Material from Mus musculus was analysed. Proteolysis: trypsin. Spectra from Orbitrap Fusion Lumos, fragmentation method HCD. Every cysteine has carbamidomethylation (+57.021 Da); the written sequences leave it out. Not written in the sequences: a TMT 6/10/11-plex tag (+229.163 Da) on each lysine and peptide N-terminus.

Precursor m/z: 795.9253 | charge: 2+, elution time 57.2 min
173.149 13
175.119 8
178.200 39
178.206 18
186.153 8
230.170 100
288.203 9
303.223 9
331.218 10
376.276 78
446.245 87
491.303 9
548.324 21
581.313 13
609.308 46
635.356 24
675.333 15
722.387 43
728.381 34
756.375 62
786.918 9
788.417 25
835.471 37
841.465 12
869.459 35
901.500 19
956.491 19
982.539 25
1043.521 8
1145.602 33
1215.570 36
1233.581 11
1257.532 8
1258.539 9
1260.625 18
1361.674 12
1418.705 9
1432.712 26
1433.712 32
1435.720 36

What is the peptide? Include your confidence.
TDYFLSSGDK
Est. probability: 0.99

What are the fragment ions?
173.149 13 n/a
175.119 8 n/a
178.200 39 n/a
178.206 18 n/a
186.153 8 n/a
230.170 100 tag ion
288.203 9 n/a
303.223 9 a1
331.218 10 b1
376.276 78 y1
446.245 87 b2
491.303 9 y2
548.324 21 y3
581.313 13 a3
609.308 46 b3
635.356 24 y4
675.333 15 n/a
722.387 43 y5
728.381 34 a4
756.375 62 b4
786.918 9 prec-H2O++
788.417 25 n/a
835.471 37 y6
841.465 12 a5
869.459 35 b5
901.500 19 n/a
956.491 19 b6
982.539 25 y7
1043.521 8 b7
1145.602 33 y8
1215.570 36 b9
1233.581 11 n/a
1257.532 8 n/a
1258.539 9 n/a
1260.625 18 y9
1361.674 12 n/a
1418.705 9 n/a
1432.712 26 n/a
1433.712 32 n/a
1435.720 36 n/a

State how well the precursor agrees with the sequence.
m/z calculated: 795.9244. Resulting error: +1.1 ppm.

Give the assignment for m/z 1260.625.
m/z 1260.625 is y9: the last 9 residues (DYFLSSGDK), charge 1+.

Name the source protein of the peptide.
Phytanoyl-CoA dioxygenase domain-containing protein 1 (Phyhd1, Q9DB26), residues 67 to 76.